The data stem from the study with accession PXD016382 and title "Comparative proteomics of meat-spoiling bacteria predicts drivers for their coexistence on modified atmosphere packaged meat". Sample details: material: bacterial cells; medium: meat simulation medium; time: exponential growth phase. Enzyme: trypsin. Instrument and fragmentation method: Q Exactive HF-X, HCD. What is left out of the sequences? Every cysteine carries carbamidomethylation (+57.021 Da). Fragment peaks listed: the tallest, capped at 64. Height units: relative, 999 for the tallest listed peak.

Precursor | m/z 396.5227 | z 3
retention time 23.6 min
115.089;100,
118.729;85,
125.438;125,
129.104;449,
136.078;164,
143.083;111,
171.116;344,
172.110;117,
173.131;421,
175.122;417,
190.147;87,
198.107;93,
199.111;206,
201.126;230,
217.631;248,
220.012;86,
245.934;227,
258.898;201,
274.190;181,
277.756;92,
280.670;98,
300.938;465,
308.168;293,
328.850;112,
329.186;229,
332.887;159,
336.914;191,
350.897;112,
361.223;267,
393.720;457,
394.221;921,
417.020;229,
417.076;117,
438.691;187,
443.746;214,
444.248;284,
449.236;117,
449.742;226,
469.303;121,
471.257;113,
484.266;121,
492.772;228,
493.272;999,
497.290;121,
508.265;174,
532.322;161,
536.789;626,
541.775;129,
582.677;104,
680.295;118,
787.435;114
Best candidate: SKEYGDM(ox)SVR (90%)
Molecular formula: C48H78N14O19S
Matched intensity: 14%
Cleavages seen: 4 of 9
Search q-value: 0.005
From protein: Cell shape-determining protein MreB (mreB, A0AAW9JX55)
Position in protein: 220-229
Fragment ions:
115.089;100 ?,
118.729;85 ?,
125.438;125 ?,
129.104;449 ?,
136.078;164 immonium Y,
143.083;111 ?,
171.116;344 ?,
172.110;117 y3-H2O^2,
173.131;421 ?,
175.122;417 y1,
190.147;87 ?,
198.107;93 ?,
199.111;206 b2-NH3,
201.126;230 ?,
217.631;248 ?,
220.012;86 ?,
245.934;227 ?,
258.898;201 ?,
274.190;181 y2,
277.756;92 ?,
280.670;98 ?,
300.938;465 ?,
308.168;293 ?,
328.850;112 ?,
329.186;229 ?,
332.887;159 ?,
336.914;191 ?,
350.897;112 ?,
361.223;267 y3,
393.720;457 ?,
394.221;921 ?,
417.020;229 ?,
417.076;117 ?,
438.691;187 ?,
443.746;214 ?,
444.248;284 ?,
449.236;117 ?,
449.742;226 ?,
469.303;121 ?,
471.257;113 ?,
484.266;121 ?,
492.772;228 ?,
493.272;999 ?,
497.290;121 ?,
508.265;174 y4,
532.322;161 ?,
536.789;626 ?,
541.775;129 ?,
582.677;104 ?,
680.295;118 b6,
787.435;114 ?